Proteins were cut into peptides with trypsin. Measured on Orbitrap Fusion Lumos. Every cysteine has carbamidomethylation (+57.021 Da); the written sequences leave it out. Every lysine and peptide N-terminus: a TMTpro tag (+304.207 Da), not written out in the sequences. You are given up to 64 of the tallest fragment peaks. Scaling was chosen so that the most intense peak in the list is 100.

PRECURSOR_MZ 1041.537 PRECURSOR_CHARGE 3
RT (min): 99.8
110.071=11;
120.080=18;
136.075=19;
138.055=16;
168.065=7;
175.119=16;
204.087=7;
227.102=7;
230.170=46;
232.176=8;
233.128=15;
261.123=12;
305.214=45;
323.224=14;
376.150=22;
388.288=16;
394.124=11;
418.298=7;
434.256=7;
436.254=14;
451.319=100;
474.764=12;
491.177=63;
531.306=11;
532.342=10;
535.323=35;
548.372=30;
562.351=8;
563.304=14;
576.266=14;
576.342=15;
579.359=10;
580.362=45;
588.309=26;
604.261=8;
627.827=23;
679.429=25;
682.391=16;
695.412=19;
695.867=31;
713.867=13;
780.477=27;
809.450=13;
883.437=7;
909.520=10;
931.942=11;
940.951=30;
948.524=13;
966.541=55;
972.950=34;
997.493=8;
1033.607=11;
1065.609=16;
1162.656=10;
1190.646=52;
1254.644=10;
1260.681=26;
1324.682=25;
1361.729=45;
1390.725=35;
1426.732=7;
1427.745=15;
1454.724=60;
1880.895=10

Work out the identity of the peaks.
y1+ +K: 451.319
y2+ +E: 580.362
y3+ +V: 679.429
y4+ +T: 780.477
y5+ +E: 909.520
y6+ +G: 966.541
y7+ +V: 1065.609
b2+ +RD: 576.342
b7++: 563.304
b8+ +E: 1254.644
b8++: 627.827
b10+ +AE: 1454.724
b14++: 972.950
y2-H2O+: 562.351
y6-H2O+: 948.524
y6-H2O++: 474.764
y10-H2O+: 1390.725
y10-H2O++: 695.867
b8-CH4SO+: 1190.646
b14-CH4SO+: 1880.895
a3+: 695.412
a10+: 1426.732
EP internal: 227.102
PY-CO internal: 233.128
PY internal: 261.123
PYD internal: 376.150
YDD internal: 394.124
PYDD internal: 491.177
PYDDI internal: 604.261
imm. F: 120.080
imm. Y: 136.075
cleaved tag: 305.214

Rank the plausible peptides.
- RDFM(ox)AALEAEPYDDIVGETVEK | 99%

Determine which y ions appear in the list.
y1, y2, y3, y4, y5, y6 and y7.